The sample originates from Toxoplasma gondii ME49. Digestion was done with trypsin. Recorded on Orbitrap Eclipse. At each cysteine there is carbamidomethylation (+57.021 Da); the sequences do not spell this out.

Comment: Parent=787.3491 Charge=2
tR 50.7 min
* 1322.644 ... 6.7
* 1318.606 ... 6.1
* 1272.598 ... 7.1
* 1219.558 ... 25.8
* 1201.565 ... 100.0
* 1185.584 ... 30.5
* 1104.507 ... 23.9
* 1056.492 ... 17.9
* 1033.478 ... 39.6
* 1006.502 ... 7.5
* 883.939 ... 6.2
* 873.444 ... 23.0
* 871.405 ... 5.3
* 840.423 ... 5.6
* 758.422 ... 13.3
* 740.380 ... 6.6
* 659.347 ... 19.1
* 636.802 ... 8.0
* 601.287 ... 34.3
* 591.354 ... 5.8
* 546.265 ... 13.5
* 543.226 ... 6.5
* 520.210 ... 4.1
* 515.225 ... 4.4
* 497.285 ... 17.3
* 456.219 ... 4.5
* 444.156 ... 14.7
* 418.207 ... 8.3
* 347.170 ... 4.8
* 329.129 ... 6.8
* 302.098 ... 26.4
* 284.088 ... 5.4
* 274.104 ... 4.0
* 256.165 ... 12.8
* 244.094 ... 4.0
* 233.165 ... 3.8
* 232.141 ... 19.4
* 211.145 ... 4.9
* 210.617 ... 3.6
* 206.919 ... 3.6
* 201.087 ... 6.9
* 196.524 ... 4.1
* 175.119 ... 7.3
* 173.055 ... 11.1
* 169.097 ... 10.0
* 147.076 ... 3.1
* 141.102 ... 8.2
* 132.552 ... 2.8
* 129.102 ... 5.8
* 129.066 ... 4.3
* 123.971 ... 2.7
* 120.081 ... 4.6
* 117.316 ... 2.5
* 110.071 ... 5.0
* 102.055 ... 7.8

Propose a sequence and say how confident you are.
DGEAPACDVLQADGR
ID confidence: 0.99

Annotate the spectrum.
ion	m/z
y11	1201.565
y9	1033.478
y11++	601.287
b3	302.098
y10	1104.507
y8	873.444
y2	232.141
y6	659.347
internal PACD	444.156
y5	546.265
y7	758.422
b2	173.055
internal AP	169.097
y4	418.207
internal AP-CO	141.102
y12++	636.802
E immonium	102.055
y1	175.119
y12	1272.598
internal EA	201.087
internal PAC	329.129
internal PACDV	543.226
b3-H2O	284.088
y3	347.170
internal ADG	244.094
a3	274.104
Probably mixed in: AALVYGQMNEPPGAR (2+, m/z 787.39): b3 256.165, y5 497.285, y8 871.405, y10 1056.492, y11 1219.558